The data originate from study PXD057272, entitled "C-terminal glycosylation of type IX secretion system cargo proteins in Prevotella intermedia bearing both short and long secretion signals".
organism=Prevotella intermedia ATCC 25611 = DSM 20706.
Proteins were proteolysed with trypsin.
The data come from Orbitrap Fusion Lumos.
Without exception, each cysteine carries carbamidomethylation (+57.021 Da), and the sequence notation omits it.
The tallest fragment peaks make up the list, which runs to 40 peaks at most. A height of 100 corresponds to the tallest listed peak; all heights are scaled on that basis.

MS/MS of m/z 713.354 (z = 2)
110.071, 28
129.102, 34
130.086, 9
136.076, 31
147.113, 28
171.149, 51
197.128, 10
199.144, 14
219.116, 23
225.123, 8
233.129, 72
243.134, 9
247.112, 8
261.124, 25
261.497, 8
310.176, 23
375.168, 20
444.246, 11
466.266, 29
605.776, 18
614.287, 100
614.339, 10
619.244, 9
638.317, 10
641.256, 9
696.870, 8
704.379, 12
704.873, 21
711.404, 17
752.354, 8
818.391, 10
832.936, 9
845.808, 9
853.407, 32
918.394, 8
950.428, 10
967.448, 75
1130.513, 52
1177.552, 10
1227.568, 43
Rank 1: VVPYNTNGDGVYK
Confidence: almost certain
Modifications: none
Monoisotopic mass: 1424.6936 Da
Explained intensity: 75%
Cleavages seen: 9 of 12
Neutral mass: 1424.693 Da
Order taken from the database: G8-D9, G10-V11
Peak assignments: {"y1-H2O": 129.102, "y1-NH3": 130.086, "imm(Y)": 136.076, "y1": 147.113, "a2": 171.149, "internal-VP": 197.128, "b2": 199.144, "internal-PY-CO": 233.129, "internal-PY": 261.124, "y2": 310.176, "internal-PYN": 375.168, "y4": 466.266, "y11-NH3++": 605.776, "y11++": 614.287, "y6": 638.317, "y7": 752.354, "y8": 853.407, "y9-NH3": 950.428, "y9": 967.448, "y10": 1130.513, "y11": 1227.568}